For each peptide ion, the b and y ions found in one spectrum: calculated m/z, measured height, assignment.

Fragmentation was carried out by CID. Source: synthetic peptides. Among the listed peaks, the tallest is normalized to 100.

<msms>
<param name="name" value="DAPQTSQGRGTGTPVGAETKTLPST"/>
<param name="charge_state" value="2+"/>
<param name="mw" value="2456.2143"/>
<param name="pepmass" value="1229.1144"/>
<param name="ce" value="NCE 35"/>
<data>
<pt mz="412.183" intensity="1" label="b4"/>
<pt mz="417.234" intensity="1" label="y4"/>
<pt mz="513.230" intensity="1" label="b5"/>
<pt mz="518.282" intensity="1" label="y5"/>
<pt mz="578.771" intensity="1" label="b12 2+"/>
<pt mz="600.262" intensity="1" label="b6"/>
<pt mz="600.827" intensity="1" label="y12 2+"/>
<pt mz="629.295" intensity="1" label="b13 2+"/>
<pt mz="646.377" intensity="2" label="y6"/>
<pt mz="651.351" intensity="1" label="y13 2+"/>
<pt mz="679.862" intensity="1" label="y14 2+"/>
<pt mz="727.355" intensity="1" label="b15 2+"/>
<pt mz="728.321" intensity="1" label="b7"/>
<pt mz="730.386" intensity="1" label="y15 2+"/>
<pt mz="747.425" intensity="6" label="y7"/>
<pt mz="755.866" intensity="1" label="b16 2+"/>
<pt mz="785.342" intensity="1" label="b8"/>
<pt mz="791.384" intensity="1" label="b17 2+"/>
<pt mz="836.947" intensity="1" label="y17 2+"/>
<pt mz="855.906" intensity="1" label="b18 2+"/>
<pt mz="865.458" intensity="1" label="y18 2+"/>
<pt mz="876.467" intensity="1" label="y8"/>
<pt mz="906.430" intensity="2" label="b19 2+"/>
<pt mz="929.487" intensity="1" label="y19 2+"/>
<pt mz="941.444" intensity="8" label="b9"/>
<pt mz="947.504" intensity="2" label="y9"/>
<pt mz="970.477" intensity="5" label="b20 2+"/>
<pt mz="973.003" intensity="1" label="y20 2+"/>
<pt mz="998.465" intensity="6" label="b10"/>
<pt mz="1004.526" intensity="5" label="y10"/>
<pt mz="1023.527" intensity="4" label="y21 2+"/>
<pt mz="1087.556" intensity="1" label="y22 2+"/>
<pt mz="1099.513" intensity="8" label="b11"/>
<pt mz="1103.594" intensity="2" label="y11"/>
<pt mz="1126.069" intensity="2" label="b23 2+"/>
<pt mz="1156.534" intensity="5" label="b12"/>
<pt mz="1169.585" intensity="3" label="b24 2+"/>
<pt mz="1171.601" intensity="100" label="y24 2+"/>
<pt mz="1200.647" intensity="9" label="y12"/>
<pt mz="1257.582" intensity="26" label="b13"/>
<pt mz="1301.695" intensity="1" label="y13"/>
<pt mz="1354.635" intensity="1" label="b14"/>
<pt mz="1358.716" intensity="2" label="y14"/>
<pt mz="1453.703" intensity="17" label="b15"/>
<pt mz="1459.764" intensity="1" label="y15"/>
<pt mz="1510.724" intensity="3" label="b16"/>
<pt mz="1516.785" intensity="2" label="y16"/>
<pt mz="1581.762" intensity="7" label="b17"/>
<pt mz="1672.886" intensity="1" label="y17"/>
<pt mz="1710.804" intensity="12" label="b18"/>
<pt mz="1729.908" intensity="3" label="y18"/>
<pt mz="1811.852" intensity="3" label="b19"/>
<pt mz="1857.966" intensity="1" label="y19"/>
<pt mz="1939.947" intensity="3" label="b20"/>
<pt mz="1944.999" intensity="1" label="y20"/>
</data>
</msms>

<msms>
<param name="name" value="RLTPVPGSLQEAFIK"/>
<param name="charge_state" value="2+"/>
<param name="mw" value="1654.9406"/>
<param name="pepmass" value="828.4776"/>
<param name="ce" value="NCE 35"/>
<data>
<pt mz="260.197" intensity="5" label="y2"/>
<pt mz="270.192" intensity="1" label="b2"/>
<pt mz="361.221" intensity="3" label="b7 2+"/>
<pt mz="371.240" intensity="6" label="b3"/>
<pt mz="404.737" intensity="1" label="b8 2+"/>
<pt mz="407.265" intensity="10" label="y3"/>
<pt mz="461.279" intensity="1" label="b9 2+"/>
<pt mz="468.263" intensity="3" label="y8 2+"/>
<pt mz="468.293" intensity="3" label="b4"/>
<pt mz="478.302" intensity="20" label="y4"/>
<pt mz="525.309" intensity="3" label="b10 2+"/>
<pt mz="545.301" intensity="2" label="y10 2+"/>
<pt mz="567.361" intensity="100" label="b5"/>
<pt mz="589.830" intensity="30" label="b11 2+"/>
<pt mz="607.345" intensity="9" label="y5"/>
<pt mz="625.349" intensity="54" label="b12 2+"/>
<pt mz="643.361" intensity="6" label="y12 2+"/>
<pt mz="664.414" intensity="2" label="b6"/>
<pt mz="721.436" intensity="11" label="b7"/>
<pt mz="735.404" intensity="4" label="y6"/>
<pt mz="750.427" intensity="2" label="y14 2+"/>
<pt mz="755.425" intensity="9" label="b14 2+"/>
<pt mz="808.468" intensity="11" label="b8"/>
<pt mz="848.488" intensity="2" label="y7"/>
<pt mz="921.552" intensity="20" label="b9"/>
<pt mz="935.520" intensity="2" label="y8"/>
<pt mz="992.541" intensity="2" label="y9"/>
<pt mz="1049.610" intensity="17" label="b10"/>
<pt mz="1089.594" intensity="48" label="y10"/>
<pt mz="1178.653" intensity="42" label="b11"/>
<pt mz="1188.662" intensity="1" label="y11"/>
<pt mz="1249.690" intensity="44" label="b12"/>
<pt mz="1285.715" intensity="7" label="y12"/>
<pt mz="1386.763" intensity="2" label="y13"/>
<pt mz="1396.758" intensity="55" label="b13"/>
<pt mz="1499.847" intensity="3" label="y14"/>
<pt mz="1509.842" intensity="36" label="b14"/>
</data>
</msms>

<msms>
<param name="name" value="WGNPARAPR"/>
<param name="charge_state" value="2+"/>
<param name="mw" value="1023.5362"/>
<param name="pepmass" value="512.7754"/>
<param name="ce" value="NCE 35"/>
<data>
<pt mz="175.119" intensity="44" label="y1"/>
<pt mz="244.108" intensity="39" label="b2"/>
<pt mz="250.159" intensity="3" label="y4 2+"/>
<pt mz="272.172" intensity="48" label="y2"/>
<pt mz="285.677" intensity="4" label="y5 2+"/>
<pt mz="334.204" intensity="100" label="y6 2+"/>
<pt mz="343.209" intensity="80" label="y3"/>
<pt mz="358.151" intensity="72" label="b3"/>
<pt mz="377.193" intensity="6" label="b7 2+"/>
<pt mz="391.225" intensity="52" label="y7 2+"/>
<pt mz="419.736" intensity="49" label="y8 2+"/>
<pt mz="425.720" intensity="14" label="b8 2+"/>
<pt mz="455.204" intensity="8" label="b4"/>
<pt mz="499.310" intensity="21" label="y4"/>
<pt mz="526.241" intensity="3" label="b5"/>
<pt mz="570.347" intensity="7" label="y5"/>
<pt mz="667.400" intensity="40" label="y6"/>
<pt mz="682.342" intensity="68" label="b6"/>
<pt mz="753.379" intensity="53" label="b7"/>
<pt mz="781.443" intensity="6" label="y7"/>
<pt mz="838.464" intensity="5" label="y8"/>
<pt mz="850.432" intensity="42" label="b8"/>
</data>
</msms>

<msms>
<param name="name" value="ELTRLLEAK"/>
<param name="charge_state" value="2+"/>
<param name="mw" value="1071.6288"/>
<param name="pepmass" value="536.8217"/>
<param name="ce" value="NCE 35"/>
<data>
<pt mz="218.150" intensity="39" label="y2"/>
<pt mz="243.134" intensity="1" label="b2"/>
<pt mz="250.645" intensity="1" label="b4 2+"/>
<pt mz="344.182" intensity="1" label="b3"/>
<pt mz="347.193" intensity="5" label="y3"/>
<pt mz="365.235" intensity="1" label="y6 2+"/>
<pt mz="415.758" intensity="2" label="y7 2+"/>
<pt mz="460.277" intensity="3" label="y4"/>
<pt mz="463.769" intensity="1" label="b8 2+"/>
<pt mz="472.300" intensity="12" label="y8 2+"/>
<pt mz="500.283" intensity="3" label="b4"/>
<pt mz="573.361" intensity="2" label="y5"/>
<pt mz="613.367" intensity="4" label="b5"/>
<pt mz="726.451" intensity="15" label="b6"/>
<pt mz="729.462" intensity="1" label="y6"/>
<pt mz="830.509" intensity="6" label="y7"/>
<pt mz="855.493" intensity="100" label="b7"/>
<pt mz="926.531" intensity="29" label="b8"/>
<pt mz="943.594" intensity="1" label="y8"/>
</data>
</msms>

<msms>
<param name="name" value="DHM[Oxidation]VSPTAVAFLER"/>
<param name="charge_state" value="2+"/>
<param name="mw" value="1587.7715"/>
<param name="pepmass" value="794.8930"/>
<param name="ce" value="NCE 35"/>
<data>
<pt mz="253.093" intensity="23" label="b2"/>
<pt mz="304.162" intensity="3" label="y2"/>
<pt mz="392.668" intensity="1" label="b7 2+"/>
<pt mz="400.129" intensity="35" label="b3"/>
<pt mz="403.232" intensity="2" label="y7 2+"/>
<pt mz="417.246" intensity="8" label="y3"/>
<pt mz="428.187" intensity="2" label="b8 2+"/>
<pt mz="499.197" intensity="32" label="b4"/>
<pt mz="502.282" intensity="8" label="y9 2+"/>
<pt mz="513.240" intensity="2" label="b10 2+"/>
<pt mz="545.798" intensity="2" label="y10 2+"/>
<pt mz="564.314" intensity="10" label="y4"/>
<pt mz="586.229" intensity="34" label="b5"/>
<pt mz="595.332" intensity="2" label="y11 2+"/>
<pt mz="635.351" intensity="23" label="y5"/>
<pt mz="643.316" intensity="1" label="b12 2+"/>
<pt mz="668.850" intensity="5" label="y12 2+"/>
<pt mz="683.282" intensity="2" label="b6"/>
<pt mz="707.837" intensity="1" label="b13 2+"/>
<pt mz="734.420" intensity="9" label="y6"/>
<pt mz="737.380" intensity="66" label="y13 2+"/>
<pt mz="784.329" intensity="6" label="b7"/>
<pt mz="805.457" intensity="8" label="y7"/>
<pt mz="855.367" intensity="7" label="b8"/>
<pt mz="906.504" intensity="4" label="y8"/>
<pt mz="954.435" intensity="13" label="b9"/>
<pt mz="1003.557" intensity="89" label="y9"/>
<pt mz="1025.472" intensity="4" label="b10"/>
<pt mz="1090.589" intensity="100" label="y10"/>
<pt mz="1172.541" intensity="6" label="b11"/>
<pt mz="1189.658" intensity="51" label="y11"/>
<pt mz="1285.625" intensity="2" label="b12"/>
<pt mz="1336.693" intensity="30" label="y12"/>
<pt mz="1414.667" intensity="6" label="b13"/>
</data>
</msms>

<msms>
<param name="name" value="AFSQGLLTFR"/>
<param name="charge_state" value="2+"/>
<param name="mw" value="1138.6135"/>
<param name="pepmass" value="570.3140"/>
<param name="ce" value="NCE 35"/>
<data>
<pt mz="175.119" intensity="2" label="y1"/>
<pt mz="219.113" intensity="19" label="b2"/>
<pt mz="306.145" intensity="10" label="b3"/>
<pt mz="322.187" intensity="16" label="y2"/>
<pt mz="325.205" intensity="1" label="y5 2+"/>
<pt mz="417.745" intensity="6" label="y7 2+"/>
<pt mz="423.235" intensity="42" label="y3"/>
<pt mz="434.203" intensity="17" label="b4"/>
<pt mz="461.261" intensity="42" label="y8 2+"/>
<pt mz="491.225" intensity="5" label="b5"/>
<pt mz="534.795" intensity="12" label="y9 2+"/>
<pt mz="536.319" intensity="53" label="y4"/>
<pt mz="604.309" intensity="15" label="b6"/>
<pt mz="649.403" intensity="14" label="y5"/>
<pt mz="706.425" intensity="100" label="y6"/>
<pt mz="717.393" intensity="14" label="b7"/>
<pt mz="818.441" intensity="6" label="b8"/>
<pt mz="834.483" intensity="21" label="y7"/>
<pt mz="921.515" intensity="46" label="y8"/>
<pt mz="965.509" intensity="3" label="b9"/>
<pt mz="1068.584" intensity="1" label="y9"/>
</data>
</msms>

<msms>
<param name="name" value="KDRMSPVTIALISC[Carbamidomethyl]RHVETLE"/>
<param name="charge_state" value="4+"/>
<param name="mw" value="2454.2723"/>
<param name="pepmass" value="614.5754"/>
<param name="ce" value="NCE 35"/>
<data>
<pt mz="206.772" intensity="1" label="b5 3+"/>
<pt mz="239.123" intensity="1" label="b6 3+"/>
<pt mz="244.129" intensity="1" label="b2"/>
<pt mz="261.145" intensity="7" label="y2"/>
<pt mz="266.139" intensity="1" label="b4 2+"/>
<pt mz="272.146" intensity="1" label="b7 3+"/>
<pt mz="295.159" intensity="1" label="y7 3+"/>
<pt mz="305.829" intensity="1" label="b8 3+"/>
<pt mz="309.655" intensity="2" label="b5 2+"/>
<pt mz="348.503" intensity="1" label="y8 3+"/>
<pt mz="358.181" intensity="3" label="b6 2+"/>
<pt mz="362.192" intensity="3" label="y3"/>
<pt mz="364.185" intensity="1" label="y6 2+"/>
<pt mz="367.202" intensity="1" label="b10 3+"/>
<pt mz="400.230" intensity="2" label="b3"/>
<pt mz="404.897" intensity="2" label="b11 3+"/>
<pt mz="407.716" intensity="13" label="b7 2+"/>
<pt mz="415.208" intensity="2" label="y10 3+"/>
<pt mz="458.239" intensity="9" label="b8 2+"/>
<pt mz="471.603" intensity="2" label="b13 3+"/>
<pt mz="476.582" intensity="7" label="y12 3+"/>
<pt mz="491.235" intensity="6" label="y4"/>
<pt mz="514.277" intensity="2" label="y13 3+"/>
<pt mz="514.781" intensity="10" label="b9 2+"/>
<pt mz="522.251" intensity="5" label="y8 2+"/>
<pt mz="531.271" intensity="3" label="b4"/>
<pt mz="550.300" intensity="36" label="b10 2+"/>
<pt mz="565.767" intensity="11" label="y9 2+"/>
<pt mz="576.980" intensity="7" label="b15 3+"/>
<pt mz="590.303" intensity="7" label="y5"/>
<pt mz="606.842" intensity="15" label="b11 2+"/>
<pt mz="618.303" intensity="2" label="b5"/>
<pt mz="622.309" intensity="1" label="y10 2+"/>
<pt mz="622.666" intensity="11" label="b16 3+"/>
<pt mz="642.344" intensity="5" label="y17 3+"/>
<pt mz="655.689" intensity="14" label="b17 3+"/>
<pt mz="663.384" intensity="5" label="b12 2+"/>
<pt mz="678.851" intensity="19" label="y11 2+"/>
<pt mz="698.703" intensity="56" label="b18 3+"/>
<pt mz="706.900" intensity="5" label="b13 2+"/>
<pt mz="714.369" intensity="30" label="y12 2+"/>
<pt mz="715.356" intensity="9" label="b6"/>
<pt mz="727.362" intensity="59" label="y6"/>
<pt mz="732.386" intensity="96" label="b19 3+"/>
<pt mz="738.057" intensity="3" label="y19 3+"/>
<pt mz="770.911" intensity="100" label="y13 2+"/>
<pt mz="776.400" intensity="25" label="y20 3+"/>
<pt mz="786.915" intensity="3" label="b14 2+"/>
<pt mz="814.424" intensity="8" label="b7"/>
<pt mz="821.435" intensity="43" label="y14 2+"/>
<pt mz="864.966" intensity="3" label="b15 2+"/>
<pt mz="870.969" intensity="3" label="y15 2+"/>
<pt mz="883.463" intensity="2" label="y7"/>
<pt mz="915.472" intensity="2" label="b8"/>
<pt mz="919.496" intensity="4" label="y16 2+"/>
<pt mz="933.495" intensity="7" label="b16 2+"/>
<pt mz="1028.532" intensity="1" label="y18 2+"/>
<pt mz="1028.556" intensity="1" label="b9"/>
<pt mz="1043.494" intensity="1" label="y8"/>
<pt mz="1047.551" intensity="1" label="b18 2+"/>
<pt mz="1099.593" intensity="1" label="b10"/>
<pt mz="1106.583" intensity="1" label="y19 2+"/>
<pt mz="1130.526" intensity="2" label="y9"/>
<pt mz="1212.677" intensity="1" label="b11"/>
<pt mz="1243.610" intensity="1" label="y10"/>
<pt mz="1356.694" intensity="1" label="y11"/>
</data>
</msms>

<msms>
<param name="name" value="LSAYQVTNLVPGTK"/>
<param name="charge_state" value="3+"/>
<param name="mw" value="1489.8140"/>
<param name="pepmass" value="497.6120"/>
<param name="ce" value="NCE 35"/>
<data>
<pt mz="147.113" intensity="1" label="y1"/>
<pt mz="153.095" intensity="1" label="y3 2+"/>
<pt mz="201.123" intensity="19" label="b2"/>
<pt mz="201.621" intensity="19" label="y4 2+"/>
<pt mz="248.160" intensity="1" label="y2"/>
<pt mz="251.155" intensity="2" label="y5 2+"/>
<pt mz="272.160" intensity="3" label="b3"/>
<pt mz="305.182" intensity="1" label="y3"/>
<pt mz="307.697" intensity="1" label="y6 2+"/>
<pt mz="364.719" intensity="10" label="y7 2+"/>
<pt mz="402.235" intensity="100" label="y4"/>
<pt mz="415.243" intensity="20" label="y8 2+"/>
<pt mz="435.224" intensity="8" label="b4"/>
<pt mz="464.777" intensity="10" label="y9 2+"/>
<pt mz="501.303" intensity="2" label="y5"/>
<pt mz="528.806" intensity="5" label="y10 2+"/>
<pt mz="563.282" intensity="26" label="b5"/>
<pt mz="610.338" intensity="5" label="y11 2+"/>
<pt mz="614.387" intensity="19" label="y6"/>
<pt mz="645.856" intensity="15" label="y12 2+"/>
<pt mz="662.351" intensity="39" label="b6"/>
<pt mz="689.372" intensity="5" label="y13 2+"/>
<pt mz="728.430" intensity="34" label="y7"/>
<pt mz="763.398" intensity="10" label="b7"/>
<pt mz="829.478" intensity="7" label="y8"/>
<pt mz="877.441" intensity="46" label="b8"/>
<pt mz="928.546" intensity="1" label="y9"/>
<pt mz="990.525" intensity="61" label="b9"/>
<pt mz="1056.605" intensity="1" label="y10"/>
<pt mz="1089.594" intensity="7" label="b10"/>
</data>
</msms>

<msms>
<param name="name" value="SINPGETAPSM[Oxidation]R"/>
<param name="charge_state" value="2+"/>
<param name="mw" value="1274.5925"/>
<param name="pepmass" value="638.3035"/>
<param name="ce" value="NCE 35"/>
<data>
<pt mz="201.123" intensity="3" label="b2"/>
<pt mz="315.166" intensity="15" label="b3"/>
<pt mz="322.154" intensity="1" label="y2"/>
<pt mz="339.666" intensity="1" label="y6 2+"/>
<pt mz="404.187" intensity="1" label="y7 2+"/>
<pt mz="409.186" intensity="1" label="y3"/>
<pt mz="412.219" intensity="1" label="b4"/>
<pt mz="432.698" intensity="1" label="y8 2+"/>
<pt mz="469.241" intensity="1" label="b5"/>
<pt mz="481.224" intensity="41" label="y9 2+"/>
<pt mz="506.239" intensity="39" label="y4"/>
<pt mz="538.245" intensity="100" label="y10 2+"/>
<pt mz="577.276" intensity="13" label="y5"/>
<pt mz="594.788" intensity="1" label="y11 2+"/>
<pt mz="598.283" intensity="9" label="b6"/>
<pt mz="678.324" intensity="19" label="y6"/>
<pt mz="699.331" intensity="6" label="b7"/>
<pt mz="770.368" intensity="14" label="b8"/>
<pt mz="807.367" intensity="4" label="y7"/>
<pt mz="864.388" intensity="5" label="y8"/>
<pt mz="867.421" intensity="1" label="b9"/>
<pt mz="954.453" intensity="1" label="b10"/>
<pt mz="961.441" intensity="68" label="y9"/>
<pt mz="1075.484" intensity="7" label="y10"/>
<pt mz="1101.488" intensity="1" label="b11"/>
</data>
</msms>

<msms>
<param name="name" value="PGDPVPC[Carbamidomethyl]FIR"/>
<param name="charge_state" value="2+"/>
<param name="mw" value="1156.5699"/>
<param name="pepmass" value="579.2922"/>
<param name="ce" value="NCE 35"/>
<data>
<pt mz="175.119" intensity="1" label="y1"/>
<pt mz="270.108" intensity="48" label="b3"/>
<pt mz="288.203" intensity="2" label="y2"/>
<pt mz="346.681" intensity="2" label="y5 2+"/>
<pt mz="367.161" intensity="7" label="b4"/>
<pt mz="396.215" intensity="1" label="y6 2+"/>
<pt mz="435.271" intensity="2" label="y3"/>
<pt mz="444.742" intensity="6" label="y7 2+"/>
<pt mz="466.230" intensity="40" label="b5"/>
<pt mz="502.255" intensity="12" label="y8 2+"/>
<pt mz="530.766" intensity="2" label="y9 2+"/>
<pt mz="563.282" intensity="4" label="b6"/>
<pt mz="595.302" intensity="2" label="y4"/>
<pt mz="692.355" intensity="100" label="y5"/>
<pt mz="723.313" intensity="2" label="b7"/>
<pt mz="791.423" intensity="5" label="y6"/>
<pt mz="870.381" intensity="1" label="b8"/>
<pt mz="888.476" intensity="74" label="y7"/>
<pt mz="983.466" intensity="4" label="b9"/>
<pt mz="1003.503" intensity="10" label="y8"/>
<pt mz="1060.524" intensity="7" label="y9"/>
</data>
</msms>